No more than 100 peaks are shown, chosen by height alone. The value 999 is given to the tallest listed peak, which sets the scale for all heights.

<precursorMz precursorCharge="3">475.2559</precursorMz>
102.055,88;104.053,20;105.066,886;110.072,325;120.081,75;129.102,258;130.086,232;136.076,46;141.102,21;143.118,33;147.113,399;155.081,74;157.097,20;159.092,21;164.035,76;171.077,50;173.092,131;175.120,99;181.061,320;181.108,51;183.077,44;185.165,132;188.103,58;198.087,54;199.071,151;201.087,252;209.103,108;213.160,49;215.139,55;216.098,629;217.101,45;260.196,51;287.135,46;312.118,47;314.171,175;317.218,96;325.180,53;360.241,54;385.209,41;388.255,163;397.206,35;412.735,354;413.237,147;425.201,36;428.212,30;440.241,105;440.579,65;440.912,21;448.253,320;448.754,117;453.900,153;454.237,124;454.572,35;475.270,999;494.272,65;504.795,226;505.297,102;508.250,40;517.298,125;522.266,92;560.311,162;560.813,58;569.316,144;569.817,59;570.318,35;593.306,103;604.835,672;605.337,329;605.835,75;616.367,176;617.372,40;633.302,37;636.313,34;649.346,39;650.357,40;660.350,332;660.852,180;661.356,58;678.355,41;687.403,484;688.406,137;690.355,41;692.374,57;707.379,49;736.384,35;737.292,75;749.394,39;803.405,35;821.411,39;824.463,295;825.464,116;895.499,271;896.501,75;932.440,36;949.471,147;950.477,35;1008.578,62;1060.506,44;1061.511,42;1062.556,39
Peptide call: SQAEIAHAVEAGIK
Chance of being right: 99%
Competing matches: none
Elemental formula: C61H102N18O21; Precursor error: -0.6 ppm; Matched intensity: 63%; Cleavages seen: 12 of 13; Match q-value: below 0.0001; Observed mass: 1422.746 Da; Order not fixed by the main ion series: S1-Q2
Assigned peaks:
147.113 y1
260.196 y2
317.218 y3
388.255 y4
517.298 y5
616.367 y6
687.403 y7
824.463 y8
412.735 y8 2+
895.499 y9
448.253 y9 2+
1008.578 y10
504.795 y10 2+
569.316 y11 2+
604.835 y12 2+
216.098 b2
287.135 b3
129.102 y1-H2O
130.086 y1-NH3
560.311 y11-H2O 2+
660.350 y13-NH3 2+
198.087 b2-H2O
199.071 b2-NH3
188.103 a2
173.092 internal AE-CO
181.108 internal AH-CO
183.077 internal AE-H2O
201.087 internal AE
209.103 internal AH
314.171 internal AEI
385.209 internal AEIA
102.055 Imm-E
110.072 Imm-H
217.101 b2 isotope
413.237 y8 2+ isotope
448.754 y9 2+ isotope
505.297 y10 2+ isotope
560.813 y11-H2O 2+ isotope
569.817 y11 2+ isotope
570.318 y11 2+ 2nd isotope
605.337 y12 2+ isotope
605.835 y12 2+ 2nd isotope
617.372 y6 isotope
660.852 y13-NH3 2+ isotope
661.356 y13-NH3 2+ 2nd isotope
688.406 y7 isotope
825.464 y8 isotope
896.501 y9 isotope

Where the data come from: The sample is from Paracoccus denitrificans SD1. Digested with trypsin. MS2 spectra: HCD, acquired on Orbitrap Exploris 480.